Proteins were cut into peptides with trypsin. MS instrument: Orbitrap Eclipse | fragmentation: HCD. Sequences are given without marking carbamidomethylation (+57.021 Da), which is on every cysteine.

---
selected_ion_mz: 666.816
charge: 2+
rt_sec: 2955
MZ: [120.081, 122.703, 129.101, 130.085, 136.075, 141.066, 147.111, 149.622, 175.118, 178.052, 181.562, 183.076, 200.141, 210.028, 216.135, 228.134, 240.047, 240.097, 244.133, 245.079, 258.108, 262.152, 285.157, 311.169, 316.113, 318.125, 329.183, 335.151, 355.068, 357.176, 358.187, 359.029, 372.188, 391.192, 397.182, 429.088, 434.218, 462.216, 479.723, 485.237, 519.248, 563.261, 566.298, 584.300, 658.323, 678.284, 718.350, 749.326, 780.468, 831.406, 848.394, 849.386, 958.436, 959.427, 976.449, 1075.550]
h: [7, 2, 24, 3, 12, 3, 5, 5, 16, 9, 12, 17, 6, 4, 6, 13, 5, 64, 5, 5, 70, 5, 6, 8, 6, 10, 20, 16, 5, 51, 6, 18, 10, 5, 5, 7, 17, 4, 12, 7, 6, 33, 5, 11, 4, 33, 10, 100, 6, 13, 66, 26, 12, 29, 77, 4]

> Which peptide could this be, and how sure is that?
[Acetyl]-ASGVQVADEVCR (confident)

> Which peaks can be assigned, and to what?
{"175.118": "y1", "183.076": "b2-H2O", "200.141": "internal-VQ-CO", "228.134": "internal-VQ", "240.097": "b3-H2O", "245.079": "internal-DE", "258.108": "b3", "285.157": "internal-GVQ", "316.113": "internal-ADE", "318.125": "y2-NH3", "329.183": "a4", "335.151": "y2", "357.176": "b4", "372.188": "internal-SGVQ", "434.218": "y3", "479.723": "y8-H2O^2", "485.237": "b5", "563.261": "y4", "566.298": "b6-H2O", "584.300": "b6", "678.284": "y5", "749.326": "y6", "848.394": "y7", "958.436": "y8-H2O", "959.427": "y8-NH3", "976.449": "y8"}

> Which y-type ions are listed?
y1, y2, y3, y4, y5, y6, y7 and y8.

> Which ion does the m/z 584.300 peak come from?
Peak m/z 584.300 -> b6: the first 6 residues (ASGVQV), charge 1+.

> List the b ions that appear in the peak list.
b3, b4, b5 and b6.

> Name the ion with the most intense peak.
m/z 749.326 represents y6, namely the last 6 residues (ADEVCR), charge 1+.